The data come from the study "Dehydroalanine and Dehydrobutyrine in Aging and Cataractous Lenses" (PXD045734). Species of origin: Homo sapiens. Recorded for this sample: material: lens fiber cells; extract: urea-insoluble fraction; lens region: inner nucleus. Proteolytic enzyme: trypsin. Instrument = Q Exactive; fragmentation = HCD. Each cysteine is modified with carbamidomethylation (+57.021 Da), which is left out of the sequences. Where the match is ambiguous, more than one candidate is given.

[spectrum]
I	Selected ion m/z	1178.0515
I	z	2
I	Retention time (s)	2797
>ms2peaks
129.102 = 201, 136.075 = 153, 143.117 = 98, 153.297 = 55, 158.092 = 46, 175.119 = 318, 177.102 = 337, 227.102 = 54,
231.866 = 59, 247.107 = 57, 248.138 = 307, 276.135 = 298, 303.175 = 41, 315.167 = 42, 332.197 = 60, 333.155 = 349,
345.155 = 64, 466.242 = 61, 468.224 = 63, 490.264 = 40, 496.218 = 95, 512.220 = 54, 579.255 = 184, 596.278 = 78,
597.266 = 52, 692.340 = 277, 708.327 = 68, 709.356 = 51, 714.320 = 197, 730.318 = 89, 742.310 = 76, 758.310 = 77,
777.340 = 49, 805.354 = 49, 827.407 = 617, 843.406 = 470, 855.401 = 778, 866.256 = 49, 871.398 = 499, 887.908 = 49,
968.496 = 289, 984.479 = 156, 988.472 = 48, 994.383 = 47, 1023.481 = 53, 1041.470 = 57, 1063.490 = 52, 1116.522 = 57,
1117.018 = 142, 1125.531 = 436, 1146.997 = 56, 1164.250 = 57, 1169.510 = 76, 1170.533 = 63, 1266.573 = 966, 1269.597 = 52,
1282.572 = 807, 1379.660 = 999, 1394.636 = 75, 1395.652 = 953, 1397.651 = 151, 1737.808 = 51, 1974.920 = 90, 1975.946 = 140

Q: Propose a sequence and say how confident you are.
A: NFAGYM[Oxidation]YILPQGEYPEYQR
Chance of being right: 95%

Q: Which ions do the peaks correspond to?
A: 1379.660 (y11), 1266.573 (y10), 855.401 (y6), 333.155 (b3), 175.119 (y1), 276.135 (FAG internal), 692.340 (y5), 136.075 (Imm-Y), 1169.510 (y9), 466.242 (y3), 1041.470 (y8), 158.092 (y1-NH3), 303.175 (y2)

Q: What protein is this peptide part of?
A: Gamma-crystallin S (CRYGS, P22914), residues 54 to 72.

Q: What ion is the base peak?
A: The peak at m/z 1379.660 is assigned to y11, which represents the last 11 residues (LPQGEYPEYQR), charge 1+.

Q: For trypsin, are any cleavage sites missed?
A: No missed sites.